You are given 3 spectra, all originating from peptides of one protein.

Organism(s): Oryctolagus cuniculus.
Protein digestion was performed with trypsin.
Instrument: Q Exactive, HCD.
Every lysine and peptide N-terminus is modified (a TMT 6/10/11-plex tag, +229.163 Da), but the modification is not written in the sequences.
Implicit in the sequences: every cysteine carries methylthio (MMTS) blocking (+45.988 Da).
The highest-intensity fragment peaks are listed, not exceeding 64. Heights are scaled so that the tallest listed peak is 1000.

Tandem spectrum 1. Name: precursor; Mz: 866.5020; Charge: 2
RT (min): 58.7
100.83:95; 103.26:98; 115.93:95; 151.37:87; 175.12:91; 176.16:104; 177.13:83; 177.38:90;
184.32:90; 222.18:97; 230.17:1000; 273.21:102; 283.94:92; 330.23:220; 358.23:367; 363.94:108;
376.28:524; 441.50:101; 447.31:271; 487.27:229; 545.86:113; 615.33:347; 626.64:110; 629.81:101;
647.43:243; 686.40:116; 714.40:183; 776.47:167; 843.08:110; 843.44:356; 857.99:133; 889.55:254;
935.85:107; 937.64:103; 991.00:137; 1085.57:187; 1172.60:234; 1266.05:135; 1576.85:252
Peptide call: QEQVEIESLAK
Confidence: secure
Labelled peaks: y1 +K at 376.28, y2 +A at 447.31, y4 +SL at 647.43, y5 +E at 776.47, y6 +I at 889.55, b1 +Q at 358.23, b2 +E at 487.27, b3 +Q at 615.33, b4 +V at 714.40, b5 +E at 843.44, b7 +IE at 1085.57, b8 +S at 1172.60, a1 at 330.23, a4 at 686.40, parent-NH3++ at 857.99, intact tag at 230.17

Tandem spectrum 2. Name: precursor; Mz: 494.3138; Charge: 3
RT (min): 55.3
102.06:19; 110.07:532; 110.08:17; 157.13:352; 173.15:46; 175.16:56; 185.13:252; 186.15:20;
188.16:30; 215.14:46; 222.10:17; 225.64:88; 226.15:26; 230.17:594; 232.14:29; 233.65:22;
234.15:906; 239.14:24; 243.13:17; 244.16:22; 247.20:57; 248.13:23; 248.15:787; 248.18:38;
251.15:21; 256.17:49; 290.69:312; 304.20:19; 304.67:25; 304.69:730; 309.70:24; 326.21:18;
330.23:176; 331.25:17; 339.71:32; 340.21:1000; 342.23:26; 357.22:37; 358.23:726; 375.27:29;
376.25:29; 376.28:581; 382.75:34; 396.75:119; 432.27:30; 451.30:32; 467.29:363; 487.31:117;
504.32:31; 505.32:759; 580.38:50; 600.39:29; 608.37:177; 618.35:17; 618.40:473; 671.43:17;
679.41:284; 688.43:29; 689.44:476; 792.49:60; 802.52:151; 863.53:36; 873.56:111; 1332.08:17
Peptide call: QHIALALEK
Confidence: secure
Labelled peaks: y1 +K at 376.28, y2 +E at 505.32, y3 +L at 618.40, y3++ at 309.70, y4 +A at 689.44, y5 +L at 802.52, y6 +A at 873.56, b1 +Q at 358.23, b2++ +H at 248.15, b3 +I at 608.37, b3++ at 304.69, b4 +A at 679.41, b4++ at 340.21, b5 +L at 792.49, b5++ at 396.75, b6 +A at 863.53, b6++ at 432.27, y2-H2O at 487.31, y2-H2O++ at 244.16, y3-H2O at 600.39, y4-H2O at 671.43, b2-H2O++ at 239.14, a1 at 330.23, a2 at 467.29, a3 at 580.38, internal-IA-CO at 157.13, internal-IA at 185.13, internal-LE-CO at 215.14, internal-LE at 243.13, internal-HI at 251.15, internal-ALA at 256.17, Imm-E at 102.06, Imm-H at 110.07, intact tag at 230.17

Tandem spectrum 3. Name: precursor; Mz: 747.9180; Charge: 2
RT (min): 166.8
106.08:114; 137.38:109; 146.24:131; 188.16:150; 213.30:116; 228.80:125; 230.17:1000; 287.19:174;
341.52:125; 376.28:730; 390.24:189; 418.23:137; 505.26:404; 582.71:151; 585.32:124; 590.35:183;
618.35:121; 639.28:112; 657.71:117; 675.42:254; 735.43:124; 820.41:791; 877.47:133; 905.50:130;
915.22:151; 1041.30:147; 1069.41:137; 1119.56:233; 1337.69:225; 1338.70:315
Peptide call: GMSISDLADK
Confidence: secure
Labelled peaks: y1 +K at 376.28, y4 +LAD at 675.42, b1 +G at 287.19, b2 +M at 418.23, b3 +S at 505.26, b4 +I at 618.35, b6 +SD at 820.41, b9 +LAD at 1119.56, a2 at 390.24, a4 at 590.35, intact tag at 230.17

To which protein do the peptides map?
MICOS complex subunit MIC60 (IMMT, G1SYR9).

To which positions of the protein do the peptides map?
QEQVEIESLAK (212-222), GMSISDLADK (386-395), QHIALALEK (428-436).

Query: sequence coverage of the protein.
That is 30 of 758 residues, so 4%.